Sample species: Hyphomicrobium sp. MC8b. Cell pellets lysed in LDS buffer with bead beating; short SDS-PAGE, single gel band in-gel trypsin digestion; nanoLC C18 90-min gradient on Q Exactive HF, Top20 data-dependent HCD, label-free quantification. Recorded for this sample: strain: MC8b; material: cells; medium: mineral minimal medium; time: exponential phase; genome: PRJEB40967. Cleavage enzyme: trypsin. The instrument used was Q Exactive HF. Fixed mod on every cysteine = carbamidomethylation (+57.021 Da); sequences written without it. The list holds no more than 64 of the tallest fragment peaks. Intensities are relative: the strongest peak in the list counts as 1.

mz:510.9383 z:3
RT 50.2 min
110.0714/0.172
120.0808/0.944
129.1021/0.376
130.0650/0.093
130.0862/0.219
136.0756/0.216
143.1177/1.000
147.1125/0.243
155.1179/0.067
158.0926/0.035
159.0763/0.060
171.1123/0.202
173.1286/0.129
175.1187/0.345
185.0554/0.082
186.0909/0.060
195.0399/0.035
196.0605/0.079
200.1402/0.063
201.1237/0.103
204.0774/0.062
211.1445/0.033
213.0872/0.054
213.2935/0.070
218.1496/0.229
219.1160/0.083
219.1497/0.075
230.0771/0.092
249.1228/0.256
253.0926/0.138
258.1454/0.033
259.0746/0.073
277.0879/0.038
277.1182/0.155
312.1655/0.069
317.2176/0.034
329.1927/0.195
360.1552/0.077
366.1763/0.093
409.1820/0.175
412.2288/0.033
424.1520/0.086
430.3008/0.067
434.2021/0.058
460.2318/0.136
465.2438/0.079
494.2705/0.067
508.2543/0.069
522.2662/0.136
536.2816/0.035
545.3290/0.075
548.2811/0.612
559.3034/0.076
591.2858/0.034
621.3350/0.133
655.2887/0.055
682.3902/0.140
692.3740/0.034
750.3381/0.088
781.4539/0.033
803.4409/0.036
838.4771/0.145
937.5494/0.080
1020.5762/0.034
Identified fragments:
y1 +K 147.1125
y2 +A 218.1496
y3 +V 317.2176
y4 +I 430.3008
y5 +D 545.3290
y6 +H 682.3902
y7 +V 781.4539
y8 +G 838.4771
y9 +V 937.5494
b2 +AV 171.1123
y1-H2O 129.1021
y1-NH3 130.0862
y2-H2O 200.1402
y2-NH3 201.1237
y10-CH4SO 1020.5762
a2 143.1177
FE-CO internal 249.1228
HD internal 253.0926
FE internal 277.1182
HDI internal 366.1763
GVHD internal 409.1820
FEM(+15.99) internal 424.1520
VHDI internal 465.2438
Imm-H 110.0714
Imm-F 120.0808
Best candidate: AVFEM(+15.99)VGVHDIVAK - firm
Modified residues: oxidation on M5
Monoisotopic mass: 1529.7912 Da
Order not shown by the fragments: A1-V2, F3-M5